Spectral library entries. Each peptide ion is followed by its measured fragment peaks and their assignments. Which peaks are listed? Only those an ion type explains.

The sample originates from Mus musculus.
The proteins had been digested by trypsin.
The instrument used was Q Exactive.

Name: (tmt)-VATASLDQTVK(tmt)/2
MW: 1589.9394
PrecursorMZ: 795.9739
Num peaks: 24
230.1702 100 whole tag
301.2442 34 a_1
329.2385 56 b_1
372.2843 9 a_2
376.2755 71 y_1
400.2768 27 b_2
475.3467 21 y_2
501.3255 21 b_3
572.3598 24 b_4
576.3972 15 y_3
659.3964 16 b_5
704.4511 48 y_4
772.4730 11 b_6
786.9655 27 parent-H2O++
819.4811 15 y_5
887.5065 46 b_7
932.5612 8 y_6
1015.5650 11 b_8
1019.5998 23 y_7
1090.6241 18 y_8
1116.6012 11 b_9
1191.6753 17 y_9
1215.6830 7 b_10
1262.7253 29 y_10
Chance of being right: 99%